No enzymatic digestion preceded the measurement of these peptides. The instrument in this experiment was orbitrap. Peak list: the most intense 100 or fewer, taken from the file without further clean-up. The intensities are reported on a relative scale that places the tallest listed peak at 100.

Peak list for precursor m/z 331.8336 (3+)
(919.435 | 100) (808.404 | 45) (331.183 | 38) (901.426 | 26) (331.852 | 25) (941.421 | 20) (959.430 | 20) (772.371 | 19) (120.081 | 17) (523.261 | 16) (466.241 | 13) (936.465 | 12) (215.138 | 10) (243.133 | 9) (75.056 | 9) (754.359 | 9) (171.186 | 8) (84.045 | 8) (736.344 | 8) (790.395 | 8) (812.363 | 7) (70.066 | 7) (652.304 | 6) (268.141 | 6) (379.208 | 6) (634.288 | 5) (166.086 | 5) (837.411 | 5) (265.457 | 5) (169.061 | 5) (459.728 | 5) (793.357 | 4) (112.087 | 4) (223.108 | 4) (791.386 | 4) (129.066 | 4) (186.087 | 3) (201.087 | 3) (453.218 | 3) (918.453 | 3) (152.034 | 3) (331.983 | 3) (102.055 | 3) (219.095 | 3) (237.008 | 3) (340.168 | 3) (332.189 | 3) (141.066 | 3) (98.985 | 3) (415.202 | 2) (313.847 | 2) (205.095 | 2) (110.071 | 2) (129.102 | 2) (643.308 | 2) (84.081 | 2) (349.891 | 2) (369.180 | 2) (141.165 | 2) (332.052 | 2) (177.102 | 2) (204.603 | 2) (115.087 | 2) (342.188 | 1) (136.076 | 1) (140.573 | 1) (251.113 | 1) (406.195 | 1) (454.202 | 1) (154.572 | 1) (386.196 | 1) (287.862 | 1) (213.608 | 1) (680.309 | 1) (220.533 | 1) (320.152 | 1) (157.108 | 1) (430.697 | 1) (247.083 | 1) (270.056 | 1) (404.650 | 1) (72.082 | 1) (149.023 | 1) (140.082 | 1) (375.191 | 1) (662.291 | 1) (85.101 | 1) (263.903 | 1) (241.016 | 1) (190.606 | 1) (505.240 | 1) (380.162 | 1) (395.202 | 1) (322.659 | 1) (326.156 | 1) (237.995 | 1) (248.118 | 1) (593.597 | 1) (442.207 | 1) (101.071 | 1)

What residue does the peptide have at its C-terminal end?
Phenylalanine, symbol F.

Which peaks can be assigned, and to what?
166.086 [y1 +F] | 223.108 [y2 +G] | 379.208 [y3 +R] | 466.241 [y4 +S] | 523.261 [y5 +G] | 652.304 [y6 +E] | 808.404 [y7 +R] | 936.465 [y8 +Q] | 186.087 [b2 +GQ] | 342.188 [b3 +R] | 386.196 [b7++] | 205.095 [y2-H2O] | 634.288 [y6-H2O] | 790.395 [y7-H2O] | 791.386 [y7-NH3] | 918.453 [y8-H2O] | 919.435 [y8-NH3] | 459.728 [y8-H2O++] | 169.061 [b2-NH3] | 453.218 [b4-H2O] | 454.202 [b4-NH3] | 754.359 [b7-NH3] | 406.195 [b8-NH3++] | 326.156 [precursor-NH3+++] | 84.045 [imm(E-H2O)] | 101.071 [imm(Q)] | 102.055 [imm(E)] | 112.087 [imm(R-NH3)] | 120.081 [imm(F)]

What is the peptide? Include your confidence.
GQREGSRGF (very high)

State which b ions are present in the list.
b2, b3 and b7.

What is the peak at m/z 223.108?
The m/z 223.108 peak is y2, meaning the last 2 residues (GF), charge 1+.

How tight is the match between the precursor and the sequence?
Calc. m/z 331.8335, error +0.2 ppm.

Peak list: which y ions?
y1, y2, y3, y4, y5, y6, y7 and y8.